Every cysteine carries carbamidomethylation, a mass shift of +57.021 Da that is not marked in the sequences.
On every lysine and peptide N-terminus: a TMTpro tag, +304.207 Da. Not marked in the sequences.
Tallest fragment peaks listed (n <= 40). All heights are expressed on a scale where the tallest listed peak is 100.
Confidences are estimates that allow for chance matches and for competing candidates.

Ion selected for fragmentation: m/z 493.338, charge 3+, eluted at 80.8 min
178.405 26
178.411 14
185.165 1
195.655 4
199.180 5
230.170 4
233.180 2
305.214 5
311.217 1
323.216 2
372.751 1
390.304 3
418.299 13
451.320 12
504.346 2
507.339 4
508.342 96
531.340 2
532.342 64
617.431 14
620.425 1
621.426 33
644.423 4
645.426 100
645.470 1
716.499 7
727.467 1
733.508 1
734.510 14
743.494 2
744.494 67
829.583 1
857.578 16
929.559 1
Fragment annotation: 451.32 -> y1; 508.34 -> y2; 621.43 -> y3; 311.22 -> y3++; 734.51 -> y4; 418.30 -> b1; 532.34 -> b2; 645.43 -> b3; 744.49 -> b4; 857.58 -> b5; 716.50 -> y4-H2O; 727.47 -> b4-NH3; 390.30 -> a1; 504.35 -> a2; 617.43 -> a3; 829.58 -> a5; 305.21 -> tag ion
Peptide call: INLVILGK 99%
Mods: only the fixed ones; Elemental formula: C57[13C]14H126N12[15N]4O16; Protein match: Rho GTPase-activating protein 35 (ARHGAP35, Q9NRY4); Taxon: Homo sapiens; Order not shown by the fragments: none

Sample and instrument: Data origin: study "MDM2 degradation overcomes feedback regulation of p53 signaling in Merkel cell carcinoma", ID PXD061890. The sample material stems from Homo sapiens. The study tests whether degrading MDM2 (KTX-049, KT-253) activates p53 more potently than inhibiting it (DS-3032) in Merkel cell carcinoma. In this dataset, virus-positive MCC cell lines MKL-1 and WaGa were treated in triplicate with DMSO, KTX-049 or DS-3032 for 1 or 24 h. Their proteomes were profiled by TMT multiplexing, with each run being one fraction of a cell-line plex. Protease used: trypsin. Precursors were fragmented using HCD; instrument: Orbitrap Fusion Lumos.